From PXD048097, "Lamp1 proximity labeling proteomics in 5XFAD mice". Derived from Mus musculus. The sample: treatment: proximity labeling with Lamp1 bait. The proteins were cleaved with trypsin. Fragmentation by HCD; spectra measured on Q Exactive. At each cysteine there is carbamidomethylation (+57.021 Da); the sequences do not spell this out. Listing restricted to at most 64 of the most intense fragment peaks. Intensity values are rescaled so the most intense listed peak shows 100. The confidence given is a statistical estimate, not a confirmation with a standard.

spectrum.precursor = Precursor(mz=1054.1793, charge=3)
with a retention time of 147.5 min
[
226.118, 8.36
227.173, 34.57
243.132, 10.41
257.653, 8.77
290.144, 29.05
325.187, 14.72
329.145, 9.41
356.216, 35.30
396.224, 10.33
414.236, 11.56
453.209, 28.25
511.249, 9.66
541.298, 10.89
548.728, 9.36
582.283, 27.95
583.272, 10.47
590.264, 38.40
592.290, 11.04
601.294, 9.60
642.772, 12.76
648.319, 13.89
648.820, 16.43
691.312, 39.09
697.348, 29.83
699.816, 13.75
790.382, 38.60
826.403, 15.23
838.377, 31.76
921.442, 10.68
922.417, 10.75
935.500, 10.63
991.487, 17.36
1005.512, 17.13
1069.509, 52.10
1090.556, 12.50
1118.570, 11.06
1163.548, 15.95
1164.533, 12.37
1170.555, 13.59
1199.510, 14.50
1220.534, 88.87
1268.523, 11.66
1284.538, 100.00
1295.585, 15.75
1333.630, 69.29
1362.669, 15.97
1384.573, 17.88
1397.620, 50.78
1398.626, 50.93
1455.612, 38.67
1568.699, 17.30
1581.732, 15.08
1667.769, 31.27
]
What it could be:
1) LLEMNLM[Oxidation]HAPQVADAILGNQM[Oxidation]FTHYDR, 80%
2) LLEM[Oxidation]NLMHAPQVADAILGNQM[Oxidation]FTHYDR, 10%
Measured neutral mass: 3159.516 Da
Fragment assignments, assuming the first:
[
226.118, 8.36 internal PQ
227.173, 34.57 b2
243.132, 10.41 internal LE
257.653, 8.77 unassigned
290.144, 29.05 y2
325.187, 14.72 internal PQV
329.145, 9.41 unassigned
356.216, 35.30 b3
396.224, 10.33 internal APQV
414.236, 11.56 unassigned
453.209, 28.25 y3
511.249, 9.66 internal PQVAD
541.298, 10.89 unassigned
548.728, 9.36 y8-NH3++
582.283, 27.95 internal PQVADA
583.272, 10.47 unassigned
590.264, 38.40 y4
592.290, 11.04 unassigned
601.294, 9.60 b5
642.772, 12.76 y10++
648.319, 13.89 unassigned
648.820, 16.43 unassigned
691.312, 39.09 y5
697.348, 29.83 b12++
699.816, 13.75 unassigned
790.382, 38.60 b14++
826.403, 15.23 unassigned
838.377, 31.76 y6
921.442, 10.68 unassigned
922.417, 10.75 unassigned
935.500, 10.63 unassigned
991.487, 17.36 unassigned
1005.512, 17.13 b9-CH4SO
1069.509, 52.10 b9
1090.556, 12.50 unassigned
1118.570, 11.06 unassigned
1163.548, 15.95 unassigned
1164.533, 12.37 unassigned
1170.555, 13.59 unassigned
1199.510, 14.50 unassigned
1220.534, 88.87 y10-CH4SO
1268.523, 11.66 unassigned
1284.538, 100.00 y10
1295.585, 15.75 unassigned
1333.630, 69.29 unassigned
1362.669, 15.97 unassigned
1384.573, 17.88 unassigned
1397.620, 50.78 y11
1398.626, 50.93 y11 13C
1455.612, 38.67 unassigned
1568.699, 17.30 unassigned
1581.732, 15.08 y13
1667.769, 31.27 unassigned
]